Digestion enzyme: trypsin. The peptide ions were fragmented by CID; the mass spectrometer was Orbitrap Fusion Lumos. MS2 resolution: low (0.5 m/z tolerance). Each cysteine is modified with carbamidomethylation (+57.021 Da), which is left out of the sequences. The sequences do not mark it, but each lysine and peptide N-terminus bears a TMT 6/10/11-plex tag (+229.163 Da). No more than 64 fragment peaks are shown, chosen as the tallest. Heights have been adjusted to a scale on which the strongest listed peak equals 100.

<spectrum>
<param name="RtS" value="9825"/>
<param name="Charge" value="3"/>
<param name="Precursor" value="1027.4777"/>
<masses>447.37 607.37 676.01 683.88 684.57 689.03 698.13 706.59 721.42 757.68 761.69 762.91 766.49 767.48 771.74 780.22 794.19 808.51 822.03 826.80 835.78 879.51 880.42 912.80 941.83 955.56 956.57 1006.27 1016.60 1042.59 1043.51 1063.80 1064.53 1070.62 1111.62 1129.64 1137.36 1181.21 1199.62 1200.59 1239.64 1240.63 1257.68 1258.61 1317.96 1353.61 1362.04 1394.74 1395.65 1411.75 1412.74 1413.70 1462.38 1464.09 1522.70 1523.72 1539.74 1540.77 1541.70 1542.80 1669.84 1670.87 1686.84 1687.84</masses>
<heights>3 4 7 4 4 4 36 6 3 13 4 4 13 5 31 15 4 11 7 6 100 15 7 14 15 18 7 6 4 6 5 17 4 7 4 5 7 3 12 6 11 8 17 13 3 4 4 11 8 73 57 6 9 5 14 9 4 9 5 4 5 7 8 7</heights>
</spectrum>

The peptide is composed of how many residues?
Its length is 21 residues.

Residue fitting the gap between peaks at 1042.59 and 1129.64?
The two peaks differ by 87.05; this matches serine (S), residue mass 87.03.

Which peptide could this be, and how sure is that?
1. EMFEIYSQHFQPDEDFSNCAK - 99%

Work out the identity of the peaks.
| m/z | ion |
|---|---|
| 447.37 | y2 |
| 607.37 | y3 |
| 698.13 | b9^2 |
| 706.59 | y10^2 |
| 721.42 | y4 |
| 766.49 | b4 |
| 767.48 | b4 M+1 |
| 771.74 | b10^2 |
| 808.51 | y5 |
| 835.78 | b11^2 |
| 879.51 | b5 |
| 880.42 | b5 M+1 |
| 912.80 | y13^2 |
| 941.83 | b13^2 |
| 955.56 | y6 |
| 956.57 | y6 M+1 |
| 1006.27 | b14^2 |
| 1042.59 | b6 |
| 1063.80 | b15^2 |
| 1070.62 | y7 |
| 1111.62 | b7-18 |
| 1129.64 | b7 |
| 1199.62 | y8 |
| 1200.59 | y8 M+1 |
| 1239.64 | b8-18 |
| 1257.68 | b8 |
| 1258.61 | b8 M+1 |
| 1394.74 | b9 |
| 1395.65 | b9 M+1 |
| 1411.75 | y10 |
| 1412.74 | y10 M+1 |
| 1522.70 | y11-17 |
| 1523.72 | y11-17 M+1 |
| 1539.74 | y11 |
| 1669.84 | b11 |
| 1686.84 | y12 |
| 1687.84 | y12 M+1 |

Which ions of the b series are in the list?
b4, b5, b6, b7, b8, b9, b10, b11, b13, b14 and b15.